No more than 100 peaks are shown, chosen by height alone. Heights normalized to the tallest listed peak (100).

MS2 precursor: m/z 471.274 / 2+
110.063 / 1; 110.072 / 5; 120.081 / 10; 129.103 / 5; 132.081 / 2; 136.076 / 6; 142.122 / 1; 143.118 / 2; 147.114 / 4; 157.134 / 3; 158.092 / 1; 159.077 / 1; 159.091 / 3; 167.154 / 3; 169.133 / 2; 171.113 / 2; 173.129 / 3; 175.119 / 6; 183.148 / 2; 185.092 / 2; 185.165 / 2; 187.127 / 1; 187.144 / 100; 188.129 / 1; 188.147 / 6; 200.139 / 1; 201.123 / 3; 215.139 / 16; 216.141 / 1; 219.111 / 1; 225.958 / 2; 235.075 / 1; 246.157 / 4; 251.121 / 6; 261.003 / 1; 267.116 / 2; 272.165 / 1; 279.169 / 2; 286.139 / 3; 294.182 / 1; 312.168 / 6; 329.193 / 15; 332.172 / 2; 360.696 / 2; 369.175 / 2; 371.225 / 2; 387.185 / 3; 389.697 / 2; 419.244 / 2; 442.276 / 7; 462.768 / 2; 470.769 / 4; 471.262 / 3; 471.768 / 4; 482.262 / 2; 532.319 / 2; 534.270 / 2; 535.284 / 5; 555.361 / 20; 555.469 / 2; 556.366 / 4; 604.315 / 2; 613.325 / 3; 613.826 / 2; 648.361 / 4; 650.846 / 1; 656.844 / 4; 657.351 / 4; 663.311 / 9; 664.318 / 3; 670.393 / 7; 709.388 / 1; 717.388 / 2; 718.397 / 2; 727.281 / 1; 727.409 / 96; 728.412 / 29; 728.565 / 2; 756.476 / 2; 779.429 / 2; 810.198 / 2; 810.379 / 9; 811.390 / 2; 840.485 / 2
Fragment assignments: 175.119 = y1 +R; 329.193 = y3 +PG; 442.276 = y4 +L; 555.361 = y5 +L; 670.393 = y6 +D; 727.409 = y7 +G; 840.485 = y8 +I; 215.139 = b2 +TI; 272.165 = b3 +G; 387.185 = b4 +D; 158.092 = y1-NH3; 312.168 = y3-NH3; 709.388 = y7-H2O; 369.175 = b4-H2O; 482.262 = b5-H2O; 187.144 = a2; 462.768 = p-NH3(2+); 143.118 = internal IG-CO; 171.113 = internal IG; 286.139 = internal IGD; 188.147 = a2 13C; 216.141 = b2 13C; 556.366 = y5 13C; 728.412 = y7 13C
Proposed peptides:
#1 TIGDLLPGR: 0.99
Modifications: none; Chemical formula: C41H72N12O13; Explained intensity: 67%; Cleavages seen: 7 of 8

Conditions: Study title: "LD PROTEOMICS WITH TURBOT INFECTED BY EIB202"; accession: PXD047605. The sample is from Scophthalmus maximus. Conditions of this sample: material: liver lipid droplets; time: 48 hours post-injection; treatment: PBS injection (control). Protein digestion was performed with trypsin. Instrument and fragmentation method: Q Exactive HF, HCD.